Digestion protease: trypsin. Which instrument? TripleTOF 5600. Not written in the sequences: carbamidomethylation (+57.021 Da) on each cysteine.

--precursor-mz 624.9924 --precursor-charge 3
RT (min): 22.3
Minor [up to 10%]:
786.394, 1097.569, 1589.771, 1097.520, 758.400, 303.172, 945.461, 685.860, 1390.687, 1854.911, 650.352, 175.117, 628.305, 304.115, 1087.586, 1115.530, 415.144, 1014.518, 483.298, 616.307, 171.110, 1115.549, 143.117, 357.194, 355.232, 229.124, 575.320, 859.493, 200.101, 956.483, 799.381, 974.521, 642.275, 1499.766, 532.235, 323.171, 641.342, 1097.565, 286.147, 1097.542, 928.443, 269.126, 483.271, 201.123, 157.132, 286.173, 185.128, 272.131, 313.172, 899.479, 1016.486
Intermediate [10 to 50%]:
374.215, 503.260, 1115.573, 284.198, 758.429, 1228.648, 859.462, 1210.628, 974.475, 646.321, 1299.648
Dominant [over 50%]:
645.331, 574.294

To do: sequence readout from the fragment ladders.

The 3+ precursor ion, m/z 624.9924, has neutral mass 1871.955 Da.

The y ions, taken from the C-terminus, build up from water plus a proton (19.018):
y1 175.117: +156.099 = R
y2 303.172: +128.055 = Q
y3 374.215: +71.043 = A
y4 503.260: +129.045 = E
y5 574.294: +71.034 = A
y6 645.331: +71.037 = A
y7 758.429: +113.098 = L/I
y8 859.462: +101.033 = T
y9 974.475: +115.013 = D
y(n) 1589.771: +615.296 = residues left unassigned
Last y -> MH+ (whole peptide): 283.19 = residues left unassigned

b ions read from the N-terminal end; the starting point is a proton (1.007):
b2 171.110: +170.103 = possibly A + V, or G + L/I
b3 284.198: +113.088 = L/I
b4 355.232: +71.034 = A
b5 483.298: +128.066 = Q
b(n) 786.394: +303.096 = residues left unassigned
b(n) 899.479: +113.085 = L/I
b(n) 1014.518: +115.039 = D
b(n) 1115.549: +101.031 = T
b(n) 1228.648: +113.099 = L/I
b(n) 1499.766: +271.118 = possibly D + R
Beyond the last b ion, up to the whole peptide (MH+, less water): 355.19 = residues left unassigned

From these steps alone: [gap 170.103]LAQ[gap 303.096]LDTLAAEAQR. Leu and Ile weigh the same, so both are written L.

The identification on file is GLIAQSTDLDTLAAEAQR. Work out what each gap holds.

170.103 = GL (calculated 170.106)
303.096 = STD (calculated 303.107)
The peptide's calculated mass is 1871.959 Da.

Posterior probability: 0.99
Annotated peaks: y1 at 175.117, y2 at 303.172, y3 at 374.215, y4 at 503.260, y5 at 574.294, y6 at 645.331, y6²⁺ at 323.171, y7 at 758.429, y8 at 859.462, y9 at 974.475, y10 at 1087.586, y13 at 1390.687, y15 at 1589.771, b2 at 171.110, b3 at 284.198, b4 at 355.232, b5 at 483.298, b8 at 786.394, b9 at 899.479, b10 at 1014.518, b11 at 1115.549, b12 at 1228.648, b15 at 1499.766, y2-NH3 at 286.147, y3-NH3 at 357.194, y6-NH3 at 628.305, y9-H2O at 956.483, b11-H2O at 1097.542, b12-H2O at 1210.628, a2 at 143.117, a8 at 758.400, IA-CO internal at 157.132, IA internal at 185.128, TLA internal at 286.173, STD internal at 304.115